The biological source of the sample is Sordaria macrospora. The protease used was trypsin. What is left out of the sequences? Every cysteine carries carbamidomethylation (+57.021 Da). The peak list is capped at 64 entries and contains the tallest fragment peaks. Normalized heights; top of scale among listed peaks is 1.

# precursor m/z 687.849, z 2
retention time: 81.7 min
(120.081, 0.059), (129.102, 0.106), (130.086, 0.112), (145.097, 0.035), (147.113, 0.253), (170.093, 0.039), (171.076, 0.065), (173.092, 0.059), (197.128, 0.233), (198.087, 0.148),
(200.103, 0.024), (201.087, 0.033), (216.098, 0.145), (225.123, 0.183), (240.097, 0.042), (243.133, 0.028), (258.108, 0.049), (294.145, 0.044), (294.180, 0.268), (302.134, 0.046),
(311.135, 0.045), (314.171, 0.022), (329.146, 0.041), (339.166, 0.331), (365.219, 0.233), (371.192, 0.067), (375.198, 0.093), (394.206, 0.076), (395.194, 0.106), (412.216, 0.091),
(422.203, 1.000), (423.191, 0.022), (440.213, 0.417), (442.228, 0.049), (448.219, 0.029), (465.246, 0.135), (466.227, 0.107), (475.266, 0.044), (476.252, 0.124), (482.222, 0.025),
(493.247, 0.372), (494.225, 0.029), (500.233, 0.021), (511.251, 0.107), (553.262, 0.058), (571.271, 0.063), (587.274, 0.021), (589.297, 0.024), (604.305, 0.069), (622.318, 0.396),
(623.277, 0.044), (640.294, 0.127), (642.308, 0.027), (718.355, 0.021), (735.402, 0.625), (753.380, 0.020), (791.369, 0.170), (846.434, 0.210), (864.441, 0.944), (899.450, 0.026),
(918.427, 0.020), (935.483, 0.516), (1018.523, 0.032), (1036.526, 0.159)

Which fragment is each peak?
147.113: y1 +K, 294.180: y2 +F, 365.219: y3 +A, 622.318: y5 +EQ, 735.402: y6 +L, 864.441: y7 +E, 935.483: y8 +A, 1036.526: y9 +T, 225.123: b2 +(-17.03)-QL, 339.166: b3 +N, 440.213: b4 +T, 511.251: b5 +A, 640.294: b6 +E, 753.380: b7 +L, 129.102: y1-H2O, 130.086: y1-NH3, 475.266: y4-H2O, 476.252: y4-NH3, 604.305: y5-H2O, 846.434: y7-H2O, 1018.523: y9-H2O, 422.203: b4-H2O, 423.191: b4-NH3, 494.225: b5-NH3, 197.128: a2, 412.216: a4, 145.097: internal-TA-CO, 173.092: internal-TA, 198.087: internal-NT-H2O, 200.103: internal-QA, 201.087: internal-AE, 216.098: internal-NT, 240.097: internal-EQ-H2O, 243.133: internal-EL, 258.108: internal-EQ, 302.134: internal-TAE, 311.135: internal-EQA-H2O, 314.171: internal-AEL, 329.146: internal-EQA, 371.192: internal-LEQ, 442.228: internal-LEQA, 500.233: internal-ELEQ, 120.081: imm(F)

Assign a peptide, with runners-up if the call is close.
(-17.03)-QLNTAELEQAFK
Posterior probability: 0.99

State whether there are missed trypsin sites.
Missed cleavages: none.

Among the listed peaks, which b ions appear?
b2, b3, b4, b5, b6 and b7.